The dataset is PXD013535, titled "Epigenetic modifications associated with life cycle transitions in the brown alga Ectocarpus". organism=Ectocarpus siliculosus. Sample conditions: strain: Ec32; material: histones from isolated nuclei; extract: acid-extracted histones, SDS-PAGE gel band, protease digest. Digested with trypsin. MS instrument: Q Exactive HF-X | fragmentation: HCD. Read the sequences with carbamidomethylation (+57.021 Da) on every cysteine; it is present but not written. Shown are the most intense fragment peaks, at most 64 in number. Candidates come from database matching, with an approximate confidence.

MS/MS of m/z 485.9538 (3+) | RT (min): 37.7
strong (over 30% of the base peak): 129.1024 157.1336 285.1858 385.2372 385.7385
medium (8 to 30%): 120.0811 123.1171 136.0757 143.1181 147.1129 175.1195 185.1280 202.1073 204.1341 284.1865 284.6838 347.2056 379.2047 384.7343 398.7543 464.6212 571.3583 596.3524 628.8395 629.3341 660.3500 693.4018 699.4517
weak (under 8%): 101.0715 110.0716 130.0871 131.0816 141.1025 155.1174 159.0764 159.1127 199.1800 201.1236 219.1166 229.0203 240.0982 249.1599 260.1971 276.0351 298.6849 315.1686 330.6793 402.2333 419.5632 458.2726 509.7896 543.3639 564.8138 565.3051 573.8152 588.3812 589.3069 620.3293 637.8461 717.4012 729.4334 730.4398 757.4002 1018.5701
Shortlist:
- SRITLKPPQLM(ox)R (confidence 90%)
Modifications: oxidation on M11 | Chemical formula: C63H114N20O17S | Share of listed intensity explained: 25% | Backbone bonds with an ion: 5 of 11 | Protein: Eukaryotic initiation factor 2 beta subunit (EIF2beta, D7G233) | Protein positions: 96-107 | Neutral mass: 1454.840 Da | Residues the ladder does not order: S1-T4, P8-M11
What each peak is: 175.12 [y1], 660.35 [y5], 330.68 [y5^2+], 757.40 [y6], 379.20 [y6^2+], 458.27 [b4], 571.36 [b5], 699.45 [b6], 398.75 [b7^2+], 596.35 [y5-64], 693.40 [y6-64], 347.21 [y6-64^2+], 543.36 [a5], 464.62 [parent-64^3+], 101.07 [Q immonium]